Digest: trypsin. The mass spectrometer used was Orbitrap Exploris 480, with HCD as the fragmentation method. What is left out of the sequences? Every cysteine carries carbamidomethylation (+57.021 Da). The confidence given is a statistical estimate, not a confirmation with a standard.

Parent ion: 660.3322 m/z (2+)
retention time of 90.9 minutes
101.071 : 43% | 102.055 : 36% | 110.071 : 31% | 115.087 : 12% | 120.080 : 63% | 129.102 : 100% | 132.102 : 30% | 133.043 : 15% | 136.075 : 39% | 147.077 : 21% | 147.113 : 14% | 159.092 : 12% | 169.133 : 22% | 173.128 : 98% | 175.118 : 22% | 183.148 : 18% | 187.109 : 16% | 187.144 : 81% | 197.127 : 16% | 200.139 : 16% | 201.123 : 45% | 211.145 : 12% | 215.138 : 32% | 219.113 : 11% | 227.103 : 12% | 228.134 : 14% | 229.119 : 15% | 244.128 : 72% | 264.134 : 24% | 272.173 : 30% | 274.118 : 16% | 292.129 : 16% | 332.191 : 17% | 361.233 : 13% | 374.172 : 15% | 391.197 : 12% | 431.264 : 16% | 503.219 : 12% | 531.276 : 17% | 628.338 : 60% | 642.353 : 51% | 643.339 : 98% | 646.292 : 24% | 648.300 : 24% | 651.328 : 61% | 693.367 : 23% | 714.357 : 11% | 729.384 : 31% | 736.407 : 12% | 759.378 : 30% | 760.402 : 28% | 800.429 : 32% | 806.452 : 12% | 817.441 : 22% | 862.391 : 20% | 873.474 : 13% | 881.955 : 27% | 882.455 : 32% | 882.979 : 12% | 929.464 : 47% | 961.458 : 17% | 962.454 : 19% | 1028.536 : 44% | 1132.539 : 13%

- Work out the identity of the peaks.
  175.118 (y1+ +R), 628.338 (y6+), 729.384 (y7+ +T), 800.429 (y8+ +A), 929.464 (y9+ +E), 1028.536 (y10+ +V), 292.129 (b2+ +QY), 391.197 (b3+ +V), 274.118 (b2-H2O+), 374.172 (b3-NH3+), 503.219 (b4-NH3+), 101.071 (a1+), 264.134 (a2+), 651.328 (parent-H2O++), 102.055 (Imm-E), 136.075 (Imm-Y)

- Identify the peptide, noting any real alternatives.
  QYVEATPVEAGR [0.99]